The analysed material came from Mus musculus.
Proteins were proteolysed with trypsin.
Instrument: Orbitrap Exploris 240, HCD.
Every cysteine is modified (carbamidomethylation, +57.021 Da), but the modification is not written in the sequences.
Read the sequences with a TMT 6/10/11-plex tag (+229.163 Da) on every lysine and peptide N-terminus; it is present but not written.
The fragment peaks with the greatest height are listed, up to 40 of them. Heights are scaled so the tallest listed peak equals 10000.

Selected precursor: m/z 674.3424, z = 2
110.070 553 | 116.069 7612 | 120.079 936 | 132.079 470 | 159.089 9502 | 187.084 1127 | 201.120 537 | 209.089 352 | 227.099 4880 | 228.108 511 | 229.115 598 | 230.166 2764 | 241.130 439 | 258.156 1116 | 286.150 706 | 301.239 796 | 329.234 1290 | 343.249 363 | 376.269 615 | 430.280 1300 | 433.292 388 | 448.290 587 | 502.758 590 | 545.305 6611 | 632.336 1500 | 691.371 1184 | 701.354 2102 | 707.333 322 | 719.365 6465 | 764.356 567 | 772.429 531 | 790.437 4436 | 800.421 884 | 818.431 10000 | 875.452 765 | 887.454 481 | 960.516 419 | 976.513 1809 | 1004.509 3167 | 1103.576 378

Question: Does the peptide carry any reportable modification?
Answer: Yes, this peptide has deamidation on N3.

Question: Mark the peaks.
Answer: 116.069 = y1+ +P, 329.234 = b1+ +V, 430.280 = b2+ +T, 545.305 = b3+ +N(deam), 632.336 = b4+ +S, 719.365 = b5+ +S, 818.431 = b6+ +V, 1004.509 = b7+ +W, 1103.576 = b8+ +V, 227.099 = y2-H2O+, 701.354 = b5-H2O+, 800.421 = b6-H2O+, 301.239 = a1+, 691.371 = a5+, 790.437 = a6+, 976.513 = a7+, 201.120 = internal-VE-CO, 229.115 = internal-VE, 258.156 = internal-VW-CO, 286.150 = internal-VW, 159.089 = imm(W), 230.166 = intact tag

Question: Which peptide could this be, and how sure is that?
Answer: VTN(deam)SSVWVEP, firm, 99%

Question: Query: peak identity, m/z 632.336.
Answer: The ion at m/z 632.336 is b4+, corresponding to the first 4 residues (VTNS), charge 1+.

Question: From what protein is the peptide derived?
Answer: F-box only protein 2 (Fbxo2, Q80UW2), residues 288 to 297.